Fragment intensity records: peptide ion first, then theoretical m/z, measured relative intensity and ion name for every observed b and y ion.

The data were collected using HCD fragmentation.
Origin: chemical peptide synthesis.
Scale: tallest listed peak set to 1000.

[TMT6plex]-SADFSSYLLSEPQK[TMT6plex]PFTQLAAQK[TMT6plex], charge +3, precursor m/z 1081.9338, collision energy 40
- 317.202	210 (b1+)
- 376.276	390 (y1+)
- 388.239	130 (b2+)
- 503.266	1000 (b3+)
- 504.334	230 (y2+)
- 575.371	330 (y3+)
- 646.409	310 (y4+)
- 650.335	230 (b4+)
- 737.367	280 (b5+)
- 759.493	180 (y5+)
- 795.493	100 (y10++)
- 824.399	440 (b6+)
- 887.551	90 (y6+)
- 908.048	260 (y12++)
- 972.570	20 (y13++)
- 987.462	580 (b7+)
- 988.599	90 (y7+)
- 1006.541	90 (b14++)
- 1100.546	580 (b8+)
- 1135.667	60 (y8+)
- 1213.630	310 (b9+)
- 1232.720	580 (y9+)
- 1243.154	20 (b18++)
- 1299.696	20 (b19++)
- 1300.662	140 (b10+)
- 1429.705	140 (b11+)

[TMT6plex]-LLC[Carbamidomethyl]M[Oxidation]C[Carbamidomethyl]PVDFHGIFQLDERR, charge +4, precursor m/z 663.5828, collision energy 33
- 175.119	640 (y1+)
- 230.635	260 (y3++)
- 331.220	160 (y2+)
- 343.254	460 (b1+)
- 424.227	160 (y10+++)
- 456.338	860 (b2+)
- 460.263	310 (y3+)
- 473.249	40 (y11+++)
- 482.254	60 (y7++)
- 511.592	50 (y12+++)
- 567.307	410 (y9++)
- 576.965	110 (y14+++)
- 616.369	1000 (b3+)
- 635.836	350 (y10++)
- 709.370	810 (y11++)
- 763.404	410 (b4+)
- 766.884	740 (y12++)
- 816.432	440 (y6+)
- 864.944	920 (y14++)
- 923.435	260 (b5+)
- 944.960	100 (y15++)

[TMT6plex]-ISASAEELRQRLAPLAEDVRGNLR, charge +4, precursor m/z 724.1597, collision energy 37
- 175.119	80 (y1+)
- 343.254	46 (b1+)
- 357.722	1000 (y6++)
- 415.236	46 (y7++)
- 430.286	11 (b2+)
- 459.267	34 (y4+)
- 588.355	11 (b4+)
- 593.835	11 (b9++)
- 646.044	11 (b16+++)
- 659.393	11 (b5+)
- 659.720	57 (y17+++)
- 702.735	57 (y18+++)
- 712.404	23 (y13++)
- 727.401	46 (b18+++)
- 788.435	34 (b6+)
- 851.128	23 (y23+++)
- 907.173	34 (b23+++)
- 917.478	23 (b7+)
- 1033.084	11 (b17++)
- 1090.597	92 (b18++)

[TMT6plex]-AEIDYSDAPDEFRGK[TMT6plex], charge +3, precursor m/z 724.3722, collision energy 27
- 301.207	30 (b1+)
- 368.737	130 (y4++)
- 430.250	40 (b2+)
- 433.258	180 (y5++)
- 539.298	40 (y7++)
- 543.334	20 (b3+)
- 574.817	1000 (y8++)
- 632.330	10 (y9++)
- 658.361	140 (b4+)
- 675.846	10 (y10++)
- 757.378	170 (y11++)
- 814.891	30 (y12++)
- 821.424	10 (b5+)
- 871.433	40 (y13++)
- 935.955	20 (y14++)
- 1023.483	210 (b7+)
- 1094.520	20 (b8+)
- 1306.600	20 (b10+)

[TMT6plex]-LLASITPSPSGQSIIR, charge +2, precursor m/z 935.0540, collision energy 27
- 175.119	230 (y1+)
- 288.203	40 (y2+)
- 343.254	570 (b1+)
- 456.338	550 (b2+)
- 488.319	50 (y4+)
- 527.375	540 (b3+)
- 614.407	370 (b4+)
- 673.399	40 (y6+)
- 727.492	670 (b5+)
- 828.539	1000 (b6+)
- 1012.624	110 (b8+)
- 1041.569	800 (y10+)
- 1142.616	580 (y11+)
- 1255.700	100 (y12+)
- 1342.733	220 (y13+)
- 1413.770	200 (y14+)
- 1526.854	130 (y15+)

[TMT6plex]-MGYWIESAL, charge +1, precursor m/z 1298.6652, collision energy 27
- 361.211	190 (b1+)
- 418.232	110 (b2+)
- 581.295	500 (b3+)
- 718.377	10 (y6+)
- 767.375	800 (b4+)
- 880.459	860 (b5+)
- 1009.501	1000 (b6+)
- 1096.533	580 (b7+)
- 1167.571	640 (b8+)

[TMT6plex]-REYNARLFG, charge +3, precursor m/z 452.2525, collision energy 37
- 193.639	556 (b1++)
- 223.108	945 (y2+)
- 258.161	389 (b2++)
- 336.192	56 (y3+)
- 339.692	111 (b3++)
- 386.271	111 (b1+)
- 396.714	945 (b4++)
- 432.232	1000 (b5++)
- 492.293	278 (y4+)
- 510.283	167 (b6++)
- 563.330	945 (y5+)
- 677.373	833 (y6+)
- 678.377	333 (b3+)
- 792.420	56 (b4+)
- 840.436	389 (y7+)
- 863.457	111 (b5+)
- 969.479	222 (y8+)

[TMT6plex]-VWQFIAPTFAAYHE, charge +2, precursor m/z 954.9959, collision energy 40
- 148.060	10 (y1+)
- 285.119	1000 (y2+)
- 329.239	560 (b1+)
- 448.183	130 (y3+)
- 515.318	310 (b2+)
- 519.220	50 (y4+)
- 590.257	40 (y5+)
- 643.377	770 (b3+)
- 737.325	20 (y6+)
- 790.445	910 (b4+)
- 903.529	570 (b5+)
- 935.426	30 (y8+)
- 974.566	570 (b6+)
- 1006.463	10 (y9+)
- 1172.667	50 (b8+)
- 1319.735	10 (b9+)
- 1390.772	10 (b10+)

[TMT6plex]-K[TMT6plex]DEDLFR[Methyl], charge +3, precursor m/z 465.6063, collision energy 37
- 189.135	400 (y1+)
- 294.218	40 (b1++)
- 336.203	40 (y2+)
- 351.731	250 (b2++)
- 416.252	70 (b3++)
- 449.287	370 (y3+)
- 473.766	1000 (b4++)
- 530.308	220 (b5++)
- 564.314	60 (y4+)
- 603.842	90 (b6++)
- 693.357	130 (y5+)
- 808.384	60 (y6+)
- 946.525	20 (b4+)

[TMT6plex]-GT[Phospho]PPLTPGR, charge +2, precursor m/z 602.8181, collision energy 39
- 175.119	210 (y1+)
- 287.192	150 (b1+)
- 329.193	200 (y3+)
- 430.241	60 (y4+)
- 468.206	220 (b2+)
- 543.325	20 (y5+)
- 640.378	60 (y6+)
- 737.430	1000 (y7+)

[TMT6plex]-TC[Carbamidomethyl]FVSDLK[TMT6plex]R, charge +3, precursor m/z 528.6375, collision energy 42
- 175.119	950 (y1+)
- 266.692	40 (y2++)
- 323.234	1000 (y3++)
- 331.218	200 (b1+)
- 473.798	60 (y6++)
- 491.249	800 (b2+)
- 547.332	110 (y7++)
- 627.347	160 (y8++)
- 638.317	510 (b3+)
- 645.461	100 (y3+)
- 705.397	190 (b8++)
- 737.385	180 (b4+)
- 760.488	50 (y4+)
- 824.417	110 (b5+)
- 847.520	150 (y5+)
- 939.444	370 (b6+)
- 946.588	60 (y6+)
- 1093.657	70 (y7+)

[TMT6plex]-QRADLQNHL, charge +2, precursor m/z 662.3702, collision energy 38
- 269.161	670 (y2+)
- 350.701	310 (b4++)
- 383.204	200 (y3+)
- 471.272	350 (b6++)
- 511.262	50 (y4+)
- 528.293	1000 (b7++)
- 596.823	970 (b8++)
- 624.346	230 (y5+)
- 700.394	780 (b4+)
- 813.478	140 (b5+)
- 941.537	410 (b6+)
- 1055.579	890 (b7+)